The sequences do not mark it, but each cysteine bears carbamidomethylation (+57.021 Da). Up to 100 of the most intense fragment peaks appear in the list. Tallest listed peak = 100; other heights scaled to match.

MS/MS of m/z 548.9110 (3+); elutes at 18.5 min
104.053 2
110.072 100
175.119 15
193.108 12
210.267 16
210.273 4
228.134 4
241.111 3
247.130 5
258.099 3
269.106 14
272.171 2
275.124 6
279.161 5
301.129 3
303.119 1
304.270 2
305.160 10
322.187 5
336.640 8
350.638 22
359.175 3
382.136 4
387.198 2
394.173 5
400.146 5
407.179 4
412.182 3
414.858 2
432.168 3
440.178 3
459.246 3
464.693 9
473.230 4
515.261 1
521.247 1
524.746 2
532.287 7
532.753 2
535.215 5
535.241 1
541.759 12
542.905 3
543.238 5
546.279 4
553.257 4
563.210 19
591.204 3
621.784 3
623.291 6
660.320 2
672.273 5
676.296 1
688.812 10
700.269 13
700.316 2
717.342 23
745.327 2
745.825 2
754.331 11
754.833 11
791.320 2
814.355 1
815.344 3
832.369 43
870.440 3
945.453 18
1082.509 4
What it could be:
* HMMYHLDGNSHFR	near certain, 99%
Molecular formula: C71H101N23O19S2 | Taxon: Homo sapiens
Peak labels: 104.053 imm(M); 110.072 imm(H); 175.119 y1; 241.111 a2; 269.106 b2; 301.129 int. YH; 305.160 y2-NH3; 322.187 y2; 350.638 b5 2+; 359.175 y6 2+; 382.136 b3-H2O; 400.146 b3; 407.179 b6 2+; 432.168 int. MYH; 459.246 y3; 464.693 b7 2+; 473.230 y8 2+; 532.753 y9-H2O 2+; 535.215 a4; 541.759 y9 2+; 542.905 prec-H2O 3+; 543.238 prec-NH3 3+; 546.279 y4; 563.210 b4; 623.291 y10 2+; 660.320 y5; 672.273 a5; 688.812 y11 2+; 700.269 b5; 700.316 y6-NH3; 717.342 y6; 745.327 y12-H2O 2+; 745.825 y12-NH3 2+; 754.331 y12 2+; 754.833 y12 2+ isotope; 814.355 y7-H2O; 815.344 y7-NH3; 832.369 y7; 945.453 y8; 1082.509 y9

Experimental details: Sample species: Homo sapiens. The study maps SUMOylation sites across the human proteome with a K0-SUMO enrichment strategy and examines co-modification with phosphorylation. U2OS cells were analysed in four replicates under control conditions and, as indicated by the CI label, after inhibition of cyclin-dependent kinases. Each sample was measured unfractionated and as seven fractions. The sample: strain: U2OS; material: cells; extract: SUMO-modified peptides enriched; method: Q Exactive HF, fractionated; fraction: fraction 5. Proteins were digested with trypsin. The spectra were recorded with HCD fragmentation.